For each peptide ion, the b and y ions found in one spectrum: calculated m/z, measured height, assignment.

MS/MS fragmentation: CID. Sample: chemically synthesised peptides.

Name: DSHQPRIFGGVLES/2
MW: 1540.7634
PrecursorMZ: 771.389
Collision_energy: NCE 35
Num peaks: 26
340.125 5 b3+
348.177 2 y3+
468.184 14 b4+
519.759 2 b9++
537.801 5 y10++
548.270 9 b10++
561.288 2 y6+
565.237 2 b5+
597.804 23 b11++
601.830 3 y11++
654.346 25 b12++
670.359 21 y12++
708.356 4 y7+
713.875 16 y13++
718.868 100 b13++
721.338 7 b6+
821.440 1 y8+
834.422 5 b7+
977.541 2 y9+
981.490 7 b8+
1038.512 4 b9+
1074.594 34 y10+
1095.533 3 b10+
1194.601 11 b11+
1202.653 6 y11+
1307.686 3 b12+

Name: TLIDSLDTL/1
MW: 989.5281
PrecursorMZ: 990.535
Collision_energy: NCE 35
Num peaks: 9
328.223 2 b3+
443.250 8 b4+
530.282 21 b5+
548.293 4 y5+
643.366 31 b6+
663.320 10 y6+
758.393 56 b7+
776.404 16 y7+
859.441 100 b8+

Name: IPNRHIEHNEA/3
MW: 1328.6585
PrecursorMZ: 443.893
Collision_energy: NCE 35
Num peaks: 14
219.098 3 y2+
309.677 5 b5++
333.140 5 y3+
356.667 8 y6++
366.219 65 b6++
425.196 3 y7++
499.270 35 b8++
556.291 38 b9++
560.268 19 y9++
599.242 5 y5+
608.794 100 y10++
618.347 5 b5+
620.813 19 b10++
712.326 5 y6+

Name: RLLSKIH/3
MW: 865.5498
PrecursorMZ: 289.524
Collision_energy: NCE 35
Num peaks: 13
156.077 32 y1+
192.142 3 b3++
199.132 9 y3++
242.648 29 y4++
269.161 30 y2+
270.192 100 b2+
299.705 5 b5++
355.732 5 y6++
356.247 15 b6++
383.277 42 b3+
397.256 17 y3+
470.309 11 b4+
484.288 35 y4+

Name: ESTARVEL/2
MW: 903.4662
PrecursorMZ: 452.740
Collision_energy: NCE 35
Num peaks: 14
132.102 75 y1+
217.082 12 b2+
261.145 94 y2+
322.672 6 b6++
344.703 44 y6++
360.213 100 y3+
387.193 94 b7++
388.219 6 y7++
516.314 100 y4+
545.268 12 b5+
587.351 38 y5+
644.336 31 b6+
688.399 56 y6+
773.379 62 b7+

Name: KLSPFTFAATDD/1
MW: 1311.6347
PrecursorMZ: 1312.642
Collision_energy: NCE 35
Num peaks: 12
573.340 4 b5+
639.262 3 y6+
674.387 7 b6+
740.310 3 y7+
821.456 22 b7+
892.493 28 b8+
963.530 43 b9+
984.431 29 y9+
1064.578 30 b10+
1071.463 13 y10+
1179.604 100 b11+
1184.547 4 y11+

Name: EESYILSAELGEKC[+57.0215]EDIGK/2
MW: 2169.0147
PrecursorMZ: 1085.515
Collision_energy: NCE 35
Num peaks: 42
317.218 9 y3+
346.124 6 b3+
432.245 8 y4+
509.188 4 b4+
561.288 5 y5+
622.272 5 b5+
639.306 3 y11++
674.824 2 y12++
718.340 6 y13++
721.319 26 y6+
725.359 1 b13++
735.356 6 b6+
774.882 18 y14++
805.374 2 b14++
822.388 6 b7+
831.424 19 y15++
849.413 41 y7+
869.896 2 b15++
893.425 5 b8+
912.956 16 y16++
927.409 7 b16++
956.472 47 y17++
978.456 23 y8+
983.951 2 b17++
1012.462 6 b18++
1020.993 15 y18++
1022.468 23 b9+
1035.478 80 y9+
1135.552 9 b10+
1148.562 58 y10+
1192.573 6 b11+
1277.604 44 y11+
1321.616 8 b12+
1348.641 43 y12+
1435.673 100 y13+
1449.711 2 b13+
1548.757 56 y14+
1609.741 2 b14+
1661.841 9 y15+
1738.784 14 b15+
1853.811 36 b16+
1966.895 16 b17+

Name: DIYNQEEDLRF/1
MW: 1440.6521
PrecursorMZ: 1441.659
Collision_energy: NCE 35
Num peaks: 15
435.271 100 y3+
506.225 1 b4+
550.298 14 y4+
634.283 6 b5+
679.341 17 y5+
763.326 5 b6+
808.384 7 y6+
892.368 4 b7+
936.442 5 y7+
1007.395 3 b8+
1050.485 7 y8+
1120.479 5 b9+
1213.548 5 y9+
1276.580 12 b10+
1326.632 44 y10+

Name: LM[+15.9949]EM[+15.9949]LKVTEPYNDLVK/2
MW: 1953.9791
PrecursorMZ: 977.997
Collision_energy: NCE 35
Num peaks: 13
359.265 6 y3+
489.754 12 b8++
650.289 6 b5+
778.384 6 b6+
783.416 12 y13++
848.451 100 y7+
877.452 19 b7+
904.944 12 b15++
921.455 6 y15++
1078.542 62 y9+
1107.542 38 b9+
1177.610 44 y10+
1305.705 19 y11+

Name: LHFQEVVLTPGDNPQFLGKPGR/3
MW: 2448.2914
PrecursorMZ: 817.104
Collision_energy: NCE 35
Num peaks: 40
251.150 10 b2+
329.193 12 y3+
398.219 9 b3+
457.288 2 y4+
483.774 1 b8++
500.290 5 y9++
514.310 11 y5+
526.277 4 b4+
534.298 1 b9++
557.312 15 y10++
582.824 1 b10++
614.825 1 y11++
627.394 8 y6+
643.336 2 y12++
655.320 8 b5+
691.862 64 y13++
725.870 3 b13++
742.386 36 y14++
754.388 15 b6+
774.462 7 y7+
798.928 13 y15++
848.462 23 y16++
853.457 17 b7+
897.997 23 y17++
902.521 2 y8+
962.518 18 y18++
966.541 17 b8+
968.502 6 b17++
997.013 1 b18++
999.573 9 y9+
1026.547 23 y19++
1067.588 20 b9+
1100.081 100 y20++
1113.616 8 y10+
1285.665 1 y12+
1336.690 3 b12+
1382.718 13 y13+
1450.733 2 b13+
1483.765 3 y14+
1596.849 1 y15+

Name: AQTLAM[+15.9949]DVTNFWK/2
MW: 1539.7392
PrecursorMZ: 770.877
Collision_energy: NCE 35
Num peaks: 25
301.151 11 b3+
333.192 26 y2+
414.235 7 b4+
480.261 29 y3+
485.272 8 b5+
528.745 1 y8++
564.263 7 y9++
594.303 36 y4+
620.805 4 y10++
632.307 9 b6+
671.329 70 y11++
695.351 61 y5+
735.358 5 y12++
747.334 8 b7+
794.420 18 y6+
846.403 21 b8+
909.446 43 y7+
947.450 13 b9+
1056.482 70 y8+
1061.493 13 b10+
1127.519 100 y9+
1208.562 24 b11+
1240.603 36 y10+
1341.651 53 y11+
1394.641 20 b12+